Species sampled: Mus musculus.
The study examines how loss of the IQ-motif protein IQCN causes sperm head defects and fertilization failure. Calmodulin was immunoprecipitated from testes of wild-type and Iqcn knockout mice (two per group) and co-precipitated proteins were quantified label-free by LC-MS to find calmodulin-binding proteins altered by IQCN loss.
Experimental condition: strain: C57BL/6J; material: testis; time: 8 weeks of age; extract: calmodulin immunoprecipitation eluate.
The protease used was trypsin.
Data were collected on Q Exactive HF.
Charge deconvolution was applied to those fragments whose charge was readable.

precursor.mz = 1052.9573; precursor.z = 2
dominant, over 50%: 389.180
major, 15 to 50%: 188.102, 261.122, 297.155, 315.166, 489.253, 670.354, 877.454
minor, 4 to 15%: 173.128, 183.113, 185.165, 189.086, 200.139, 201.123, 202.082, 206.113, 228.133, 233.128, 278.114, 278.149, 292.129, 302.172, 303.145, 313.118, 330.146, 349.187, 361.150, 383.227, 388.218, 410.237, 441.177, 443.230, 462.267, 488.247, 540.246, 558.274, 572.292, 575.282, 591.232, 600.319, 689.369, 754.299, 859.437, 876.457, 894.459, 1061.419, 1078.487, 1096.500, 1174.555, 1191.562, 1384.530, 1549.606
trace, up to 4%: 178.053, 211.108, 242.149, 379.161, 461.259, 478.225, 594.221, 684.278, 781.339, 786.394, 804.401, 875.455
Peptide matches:
1. INSLQPEDFGSYYC(cam)QHF (confidence 90%)
Formula: C95H129N23O30S
Theoretical neutral mass: 2103.8996 Da
Matched intensity: 17%
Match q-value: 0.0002
Neutral mass: 2103.900 Da
Residues the ladder does not order: I1-N2, L4-Q5, P6-F9, G10-Y12, C14-Q15, H16-F17
Identified fragments: 200.14 a2, 211.11 b2-17, 228.13 b2, 297.16 b3-18, 303.15 y2, 315.17 b3, 410.24 b4-18, 591.23 y4, 754.30 y5, 1061.42 y8, 1549.61 y12